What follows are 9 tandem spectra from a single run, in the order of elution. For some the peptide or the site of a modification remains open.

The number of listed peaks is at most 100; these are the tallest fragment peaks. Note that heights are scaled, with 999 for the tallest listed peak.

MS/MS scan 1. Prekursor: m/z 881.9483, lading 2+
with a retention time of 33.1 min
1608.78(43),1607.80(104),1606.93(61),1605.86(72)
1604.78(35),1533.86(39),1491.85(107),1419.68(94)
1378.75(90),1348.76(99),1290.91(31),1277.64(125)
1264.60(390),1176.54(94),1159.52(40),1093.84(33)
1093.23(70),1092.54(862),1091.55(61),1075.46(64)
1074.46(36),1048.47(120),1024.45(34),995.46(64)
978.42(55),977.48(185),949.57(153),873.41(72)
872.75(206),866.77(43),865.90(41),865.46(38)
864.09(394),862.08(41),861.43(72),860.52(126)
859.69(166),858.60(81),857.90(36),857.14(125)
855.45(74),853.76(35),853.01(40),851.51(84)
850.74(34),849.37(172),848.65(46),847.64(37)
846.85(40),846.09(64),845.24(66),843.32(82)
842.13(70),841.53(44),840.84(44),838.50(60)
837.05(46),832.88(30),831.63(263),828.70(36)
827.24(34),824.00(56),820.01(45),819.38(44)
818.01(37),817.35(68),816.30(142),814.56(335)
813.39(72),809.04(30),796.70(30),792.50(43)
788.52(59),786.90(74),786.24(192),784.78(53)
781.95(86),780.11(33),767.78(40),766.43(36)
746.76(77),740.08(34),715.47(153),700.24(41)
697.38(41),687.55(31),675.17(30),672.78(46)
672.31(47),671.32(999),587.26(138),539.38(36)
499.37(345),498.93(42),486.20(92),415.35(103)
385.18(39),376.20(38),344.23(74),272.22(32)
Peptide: [+229.1629]-NAATQVYN[+0.9840]GDNIPR (99%)
Formula: C72[13C]4H120N21[15N]O26
Precursor neutral mass: 1761.882 Da
Order not fixed by the main ion series: G9-D10, P13-R14
Annotation: 272.22 is y2; 344.23 is b1; 385.18 is y3; 415.35 is b2; 486.20 is b3; 499.37 is y4; 587.26 is b4; 671.32 is y6; 672.31 is y6+i; 687.55 is a5; 697.38 is b5-18; 715.47 is b5; 786.24 is y7; 814.56 is b6; 872.75 is p-18^2; 949.57 is y8; 977.48 is b7; 978.42 is b7+i; 1048.47 is y9; 1074.46 is b8-18; 1075.46 is b8-17; 1092.54 is b8; 1159.52 is y10-17; 1176.54 is y10; 1264.60 is b10; 1277.64 is y11; 1348.76 is y12; 1378.75 is b11; 1419.68 is y13; 1491.85 is b12

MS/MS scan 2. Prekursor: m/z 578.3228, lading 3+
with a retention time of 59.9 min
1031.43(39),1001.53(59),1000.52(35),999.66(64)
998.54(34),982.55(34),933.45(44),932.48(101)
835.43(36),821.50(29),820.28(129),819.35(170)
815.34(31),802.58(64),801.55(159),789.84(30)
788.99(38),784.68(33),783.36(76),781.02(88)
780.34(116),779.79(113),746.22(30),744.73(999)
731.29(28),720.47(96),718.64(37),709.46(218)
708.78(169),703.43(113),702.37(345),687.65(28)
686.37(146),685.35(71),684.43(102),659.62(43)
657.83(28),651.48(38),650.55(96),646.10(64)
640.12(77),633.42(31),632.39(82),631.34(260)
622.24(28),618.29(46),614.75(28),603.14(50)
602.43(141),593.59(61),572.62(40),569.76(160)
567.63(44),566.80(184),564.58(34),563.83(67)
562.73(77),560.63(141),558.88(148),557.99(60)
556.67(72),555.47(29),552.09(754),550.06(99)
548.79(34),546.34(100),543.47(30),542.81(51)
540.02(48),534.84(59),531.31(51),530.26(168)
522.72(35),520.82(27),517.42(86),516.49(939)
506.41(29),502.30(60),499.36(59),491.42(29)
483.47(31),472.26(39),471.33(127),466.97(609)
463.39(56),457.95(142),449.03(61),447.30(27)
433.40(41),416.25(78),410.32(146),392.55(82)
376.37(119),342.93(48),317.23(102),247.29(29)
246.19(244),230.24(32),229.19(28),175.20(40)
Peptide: [+229.1629]-N[+0.9840]GNFGVLVATNVAAR (65%); else [+229.1629]-NGN[+0.9840]FGVLVATNVAAR (25%)
Positional isomers that this scan does not fully resolve.
Precursor neutral mass: 1731.947 Da
Annotation under the best match: 175.20 is y1; 246.19 is y2; 317.23 is y3; 410.32 is b6^2; 416.25 is y4; 457.95 is y9^2 or b7-18^2; 466.97 is b7^2; 516.49 is b8^2; 530.26 is y5; 531.31 is y5+i; 552.09 is b9^2; 602.43 is b10^2; 631.34 is y6; 632.39 is y6+i; 650.55 is b11-18^2; 702.37 is y7; 703.43 is y7+i; 708.78 is b12^2; 720.47 is b5; 744.73 is b13^2; 780.34 is b14^2; 801.55 is y8; 802.58 is y8+i; 819.35 is b6; 932.48 is b7; 933.45 is b7+i

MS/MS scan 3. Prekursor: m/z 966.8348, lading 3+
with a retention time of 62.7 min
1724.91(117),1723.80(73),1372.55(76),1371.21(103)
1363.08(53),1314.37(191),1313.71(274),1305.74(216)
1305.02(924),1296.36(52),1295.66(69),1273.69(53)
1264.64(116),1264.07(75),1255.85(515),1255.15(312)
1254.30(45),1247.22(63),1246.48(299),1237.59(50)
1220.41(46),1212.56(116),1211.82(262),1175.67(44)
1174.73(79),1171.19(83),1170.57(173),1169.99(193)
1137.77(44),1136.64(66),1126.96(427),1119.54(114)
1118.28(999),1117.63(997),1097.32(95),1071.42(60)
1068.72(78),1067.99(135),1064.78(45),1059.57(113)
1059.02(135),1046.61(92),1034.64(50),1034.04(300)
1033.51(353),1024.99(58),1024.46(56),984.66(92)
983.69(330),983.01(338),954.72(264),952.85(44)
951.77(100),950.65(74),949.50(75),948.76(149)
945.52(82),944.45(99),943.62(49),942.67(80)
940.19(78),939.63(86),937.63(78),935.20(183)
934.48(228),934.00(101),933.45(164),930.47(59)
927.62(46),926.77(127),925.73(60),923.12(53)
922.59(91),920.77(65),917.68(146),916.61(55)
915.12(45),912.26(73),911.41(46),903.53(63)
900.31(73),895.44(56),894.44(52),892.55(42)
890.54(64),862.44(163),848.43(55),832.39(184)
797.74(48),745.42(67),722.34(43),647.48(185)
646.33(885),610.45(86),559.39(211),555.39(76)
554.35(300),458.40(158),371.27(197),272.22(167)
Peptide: [+229.1629]-GAPVPATALEEDDEVQITSVSTSVPR isolated at M+1 (99%)
Formula: C121[13C]4H206N31[15N]O46
Precursor neutral mass: 2897.483 Da (M+1 peak)
Order not fixed by the main ion series: G1-V4, P5-A6, T7-A8, L9-E10, E11-E14, P25-R26
Annotation: 272.22 is y2; 371.27 is y3; 458.40 is y4; 554.35 is b4; 555.39 is b4+i; 559.39 is y5; 646.33 is y6; 647.48 is y6+i; 722.34 is b6; 745.42 is y7; 832.39 is y8; 862.44 is b15^2; 894.44 is b8; 917.68 is b16-18^2; 926.77 is b16^2; 933.45 is y9; 983.01 is b17^2; 1033.51 is b18^2; 1046.61 is y10; 1067.99 is b19-18^2; 1117.63 is b20-18^2; 1126.96 is b20^2; 1136.64 is b10; 1137.77 is b10+i; 1169.99 is b21^2; 1174.73 is y11; 1175.67 is y11+i; 1211.82 is b22-18^2; 1255.15 is b23-18^2; 1264.07 is b23^2; 1273.69 is y12; 1313.71 is b24^2; 1723.80 is b15

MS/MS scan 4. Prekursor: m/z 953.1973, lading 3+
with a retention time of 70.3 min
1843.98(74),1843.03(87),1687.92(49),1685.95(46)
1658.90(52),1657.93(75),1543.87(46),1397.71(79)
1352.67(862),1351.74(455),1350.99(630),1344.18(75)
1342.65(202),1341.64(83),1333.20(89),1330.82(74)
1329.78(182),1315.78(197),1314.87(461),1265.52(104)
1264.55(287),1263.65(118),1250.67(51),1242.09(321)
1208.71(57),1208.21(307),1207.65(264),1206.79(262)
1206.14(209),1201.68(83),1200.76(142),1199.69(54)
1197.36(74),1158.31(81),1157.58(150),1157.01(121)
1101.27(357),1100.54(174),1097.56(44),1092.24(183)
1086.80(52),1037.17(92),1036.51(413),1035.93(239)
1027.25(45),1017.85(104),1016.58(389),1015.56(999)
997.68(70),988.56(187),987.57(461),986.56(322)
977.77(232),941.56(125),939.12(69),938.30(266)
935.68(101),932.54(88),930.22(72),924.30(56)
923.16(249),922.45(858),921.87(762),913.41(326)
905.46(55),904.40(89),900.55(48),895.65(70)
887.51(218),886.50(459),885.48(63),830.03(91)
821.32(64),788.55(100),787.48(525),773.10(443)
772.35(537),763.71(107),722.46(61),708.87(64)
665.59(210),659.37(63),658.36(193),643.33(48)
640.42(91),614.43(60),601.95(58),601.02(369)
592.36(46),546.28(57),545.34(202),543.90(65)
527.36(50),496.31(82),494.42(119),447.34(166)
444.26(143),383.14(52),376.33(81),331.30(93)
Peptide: [+229.1629]-K[+229.1629]PANDITSQLEINFGDLGRPGR isolated at M+1 (98%)
Formula: C119[13C]8H208N34[15N]2O38
Precursor neutral mass: 2856.570 Da (M+1 peak)
Order not fixed by the main ion series: K1-I6, I12-F14, G15-L17, G18-R19, P20-G21
Annotation: 444.26 is y12^3; 592.36 is y11-18^2; 601.02 is y11^2; 643.33 is b8^2; 722.46 is y13^2; 830.03 is y15^2; 1015.56 is b14^2; 1097.56 is b6; 1158.31 is b17^2; 1264.55 is b19^2; 1333.20 is b21-17^2 or b21-18^2; 1341.64 is b21^2

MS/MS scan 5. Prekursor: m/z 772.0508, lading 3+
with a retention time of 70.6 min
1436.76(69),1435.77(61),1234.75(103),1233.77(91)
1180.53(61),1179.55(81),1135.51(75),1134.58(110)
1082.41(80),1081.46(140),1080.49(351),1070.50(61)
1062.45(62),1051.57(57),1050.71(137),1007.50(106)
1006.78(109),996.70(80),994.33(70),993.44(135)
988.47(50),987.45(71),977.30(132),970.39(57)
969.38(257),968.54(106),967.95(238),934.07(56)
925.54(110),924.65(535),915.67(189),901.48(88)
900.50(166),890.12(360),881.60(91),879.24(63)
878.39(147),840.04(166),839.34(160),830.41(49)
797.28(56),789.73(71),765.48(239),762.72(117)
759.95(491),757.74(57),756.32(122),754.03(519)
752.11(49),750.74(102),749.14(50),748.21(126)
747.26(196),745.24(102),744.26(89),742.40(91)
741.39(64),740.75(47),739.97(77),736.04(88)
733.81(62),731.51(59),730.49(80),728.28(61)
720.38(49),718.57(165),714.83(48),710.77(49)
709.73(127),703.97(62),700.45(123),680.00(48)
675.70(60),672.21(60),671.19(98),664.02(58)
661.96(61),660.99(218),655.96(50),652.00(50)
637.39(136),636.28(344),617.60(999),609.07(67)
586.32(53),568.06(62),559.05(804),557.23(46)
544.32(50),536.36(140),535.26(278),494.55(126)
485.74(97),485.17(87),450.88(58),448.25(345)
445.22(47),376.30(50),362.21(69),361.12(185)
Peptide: [+229.1629]-LDVNTQSFVSDIETSSGER isolated at M+1 (99%)
Formula: C94[13C]4H158N25[15N]O38
Precursor neutral mass: 2313.131 Da (M+1 peak)
Order not fixed by the main ion series: L1-Q6, G17-R19
Annotation: 361.12 is y3; 448.25 is y4; 535.26 is y5; 617.60 is b9^2; 636.28 is y6; 637.39 is y6+i; 660.99 is b10^2; 664.02 is y12^2; 718.57 is b11^2; 765.48 is y7; 830.41 is b13-18^2; 839.34 is b13^2; 878.39 is y8; 879.24 is y8+i; 890.12 is b14^2; 900.50 is b6; 901.48 is b6+i; 924.65 is b15-18^2; 967.95 is b16-18^2; 987.45 is b7; 988.47 is b7+i; 993.44 is y9; 994.33 is y9+i; 996.70 is b17-18^2; 1062.45 is y10-18; 1080.49 is y10; 1081.46 is y10+i; 1134.58 is b8; 1135.51 is b8+i; 1179.55 is y11; 1180.53 is y11+i; 1233.77 is b9; 1435.77 is b11

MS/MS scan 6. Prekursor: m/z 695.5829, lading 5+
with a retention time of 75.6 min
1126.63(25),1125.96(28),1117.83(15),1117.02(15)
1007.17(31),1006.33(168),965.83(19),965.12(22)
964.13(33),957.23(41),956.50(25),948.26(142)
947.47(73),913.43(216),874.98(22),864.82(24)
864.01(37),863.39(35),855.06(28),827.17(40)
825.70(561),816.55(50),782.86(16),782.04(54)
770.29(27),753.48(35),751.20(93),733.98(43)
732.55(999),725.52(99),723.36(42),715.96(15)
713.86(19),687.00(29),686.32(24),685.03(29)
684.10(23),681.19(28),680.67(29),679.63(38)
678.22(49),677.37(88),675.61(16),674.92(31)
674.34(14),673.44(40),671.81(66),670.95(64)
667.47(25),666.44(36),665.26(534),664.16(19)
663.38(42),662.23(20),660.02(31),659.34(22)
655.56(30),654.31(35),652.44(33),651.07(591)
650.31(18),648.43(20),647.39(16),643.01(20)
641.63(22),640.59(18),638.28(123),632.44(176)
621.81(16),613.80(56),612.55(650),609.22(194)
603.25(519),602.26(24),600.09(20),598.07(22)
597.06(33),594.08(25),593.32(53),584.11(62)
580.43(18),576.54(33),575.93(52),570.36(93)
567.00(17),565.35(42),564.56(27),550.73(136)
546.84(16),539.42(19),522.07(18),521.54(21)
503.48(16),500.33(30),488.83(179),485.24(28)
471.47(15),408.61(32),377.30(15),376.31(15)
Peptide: [+229.1629]-LTPLVLK[+229.1629]PFGNSVSVYN[+0.9840]GEPEHMEK[+229.1629] (85%); else something unlisted (15%)
Formula: C150[13C]12H256N33[15N]3O45S
Precursor neutral mass: 3472.878 Da
Order not fixed by the main ion series: L1-L4, L6-K7, P8-V13, S14-V15, Y16-K25
Annotation: 550.73 is y12^3; 612.55 is b7^2; 651.07 is y9^2 or y15^3; 654.31 is b4; 725.52 is a5 or b9-18^2; 732.55 is y10^2; 751.20 is y18^3; 753.48 is b5; 825.70 is y12^2; 913.43 is b13^2; 1006.33 is b15^2

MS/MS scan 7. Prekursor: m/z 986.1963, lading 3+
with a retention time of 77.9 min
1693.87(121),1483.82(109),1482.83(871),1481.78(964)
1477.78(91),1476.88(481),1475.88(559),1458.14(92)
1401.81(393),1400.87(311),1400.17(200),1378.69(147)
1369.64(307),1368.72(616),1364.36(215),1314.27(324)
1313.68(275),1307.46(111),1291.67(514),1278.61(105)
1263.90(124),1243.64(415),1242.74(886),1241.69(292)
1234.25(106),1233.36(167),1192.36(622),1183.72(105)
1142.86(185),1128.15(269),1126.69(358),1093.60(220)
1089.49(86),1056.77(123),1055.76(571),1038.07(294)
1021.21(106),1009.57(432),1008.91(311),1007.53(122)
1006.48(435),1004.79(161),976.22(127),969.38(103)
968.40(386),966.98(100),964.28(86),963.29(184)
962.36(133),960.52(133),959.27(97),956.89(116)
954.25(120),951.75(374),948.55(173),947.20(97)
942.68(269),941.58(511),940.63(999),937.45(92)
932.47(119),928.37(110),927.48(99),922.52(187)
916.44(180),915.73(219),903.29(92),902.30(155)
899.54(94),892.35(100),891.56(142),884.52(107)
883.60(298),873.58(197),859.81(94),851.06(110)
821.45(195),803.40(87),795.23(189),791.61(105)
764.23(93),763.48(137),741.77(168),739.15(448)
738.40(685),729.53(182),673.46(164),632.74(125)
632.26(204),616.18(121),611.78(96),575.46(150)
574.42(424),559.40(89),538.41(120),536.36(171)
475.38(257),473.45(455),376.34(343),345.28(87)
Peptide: [+229.1629]-DITGFQDSFQIPDHAN[+0.9840]GPLVVVK[+229.1629] (98%)
Formula: C129[13C]8H212N30[15N]2O40
Precursor neutral mass: 2955.567 Da
Order not fixed by the main ion series: I2-T3, G4-F5, F9-Q10, P12-D13, P18-L19
Annotation: 345.28 is b1; 376.34 is y1; 475.38 is y2; 559.40 is b3; 574.42 is y3; 575.46 is y3+i; 673.46 is y4; 738.40 is y12^2; 763.48 is b5; 795.23 is y13^2; 883.60 is y6; 884.52 is y6+i; 891.56 is b6; 916.44 is b14^2; 932.47 is y15^2; 940.63 is y7; 941.58 is y7+i; 951.75 is b15^2; 976.22 is y16^2; 1006.48 is b7; 1007.53 is b7+i; 1008.91 is b16^2; 1055.76 is y8; 1056.77 is y8+i; 1093.60 is b8; 1126.69 is y9; 1142.86 is b19^2; 1192.36 is b20^2; 1263.90 is y10; 1368.72 is b10; 1369.64 is b10+i; 1475.88 is y12; 1476.88 is y12+i; 1481.78 is b11; 1482.83 is b11+i; 1693.87 is b13

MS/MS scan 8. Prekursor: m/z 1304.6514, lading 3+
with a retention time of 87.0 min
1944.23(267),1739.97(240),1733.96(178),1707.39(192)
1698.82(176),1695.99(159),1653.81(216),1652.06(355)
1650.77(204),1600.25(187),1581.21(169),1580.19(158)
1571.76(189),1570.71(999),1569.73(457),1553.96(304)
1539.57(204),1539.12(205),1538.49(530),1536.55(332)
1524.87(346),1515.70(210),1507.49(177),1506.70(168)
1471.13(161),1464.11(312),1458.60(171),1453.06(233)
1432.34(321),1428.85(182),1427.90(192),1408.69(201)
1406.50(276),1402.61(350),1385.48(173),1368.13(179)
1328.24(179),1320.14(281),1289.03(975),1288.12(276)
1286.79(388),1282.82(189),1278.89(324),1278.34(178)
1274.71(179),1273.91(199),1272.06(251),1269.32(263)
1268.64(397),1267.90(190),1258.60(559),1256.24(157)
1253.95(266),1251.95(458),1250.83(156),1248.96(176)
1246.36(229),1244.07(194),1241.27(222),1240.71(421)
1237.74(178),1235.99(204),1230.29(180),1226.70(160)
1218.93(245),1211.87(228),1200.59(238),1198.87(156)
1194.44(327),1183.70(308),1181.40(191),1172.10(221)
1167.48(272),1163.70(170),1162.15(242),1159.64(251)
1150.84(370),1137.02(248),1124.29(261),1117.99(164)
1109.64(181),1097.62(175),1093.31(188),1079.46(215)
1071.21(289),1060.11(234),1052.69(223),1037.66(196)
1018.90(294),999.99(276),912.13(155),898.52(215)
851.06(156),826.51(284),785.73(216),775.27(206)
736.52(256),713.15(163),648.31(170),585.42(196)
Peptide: [+229.1629]-EIIQQGPNWLELSEMTDQPDYDLETFVNK[+229.1629] isolated at M+1 (50%); else something unlisted (50%)
Precursor neutral mass: 3910.932 Da (M+1 peak)
Annotation: 585.42 is b3; 736.52 is y4; 898.52 is b6; 1079.46 is y7; 1109.64 is b8; 1194.44 is y8; 1251.95 is y19^2; 1268.64 is b20-18^2; 1408.69 is b10; 1458.60 is y22^2; 1464.11 is b23-18^2; 1507.49 is y23^2; 1569.73 is y11; 1600.25 is y25^2; 1650.77 is b12

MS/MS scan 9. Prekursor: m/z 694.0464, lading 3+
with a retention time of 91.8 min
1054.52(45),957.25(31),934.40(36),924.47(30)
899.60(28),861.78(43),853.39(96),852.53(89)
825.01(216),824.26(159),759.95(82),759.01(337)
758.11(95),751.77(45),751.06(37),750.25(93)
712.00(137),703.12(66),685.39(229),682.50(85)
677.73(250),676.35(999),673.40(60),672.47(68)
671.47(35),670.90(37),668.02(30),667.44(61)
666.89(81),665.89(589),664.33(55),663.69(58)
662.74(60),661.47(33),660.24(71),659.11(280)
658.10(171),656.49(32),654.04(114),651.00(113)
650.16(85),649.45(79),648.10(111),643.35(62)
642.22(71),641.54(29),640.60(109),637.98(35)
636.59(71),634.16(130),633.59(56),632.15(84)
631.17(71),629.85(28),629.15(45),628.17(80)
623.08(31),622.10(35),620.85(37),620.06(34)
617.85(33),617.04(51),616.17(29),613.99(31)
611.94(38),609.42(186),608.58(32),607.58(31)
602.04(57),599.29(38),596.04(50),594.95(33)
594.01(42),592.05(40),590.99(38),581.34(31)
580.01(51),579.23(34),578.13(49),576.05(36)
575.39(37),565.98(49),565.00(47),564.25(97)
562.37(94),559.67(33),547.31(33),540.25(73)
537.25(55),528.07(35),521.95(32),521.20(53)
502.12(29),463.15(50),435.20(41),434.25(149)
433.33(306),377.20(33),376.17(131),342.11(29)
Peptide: [+229.1629]-SLSFLFEYIGEMGK[+229.1629] isolated at M+1 (95%)
Formula: C92[13C]8H153N17[15N]2O26S
Precursor neutral mass: 2079.117 Da (M+1 peak)
Order not fixed by the main ion series: S1-F4, L5-F6, E7-I9, G10-E11
Annotation: 376.17 is y1; 377.20 is y1+i; 433.33 is y2; 564.25 is y3; 664.33 is b4; 676.35 is y4-17; 750.25 is y5; 751.06 is y5+i; 824.26 is b12^2; 852.53 is b13^2; 924.47 is b6

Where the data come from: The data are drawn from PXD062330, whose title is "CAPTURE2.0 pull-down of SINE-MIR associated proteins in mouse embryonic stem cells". The material is from Mus musculus. The study asks which proteins associate with MIR (a SINE transposable element family) in mouse embryonic stem cells. Cell lines expressing biotinylated dCas9 with MIR-targeting sgRNAs were used for CAPTURE2.0 biotin pull-down, and the captured proteins were quantified by TMT-labelled mass spectrometry, with the conditions multiplexed in one run. The sample: strain: embryonic stem cells; material: cells; extract: CAPTURE2.0 biotin pull-down (biotinylated dCas9 with MIR-targeting sgRNAs). The peptides result from digestion with trypsin. Spectra were acquired by CID fragmentation; the instrument was Orbitrap Eclipse. Fragment m/z values are accurate only to about 0.5.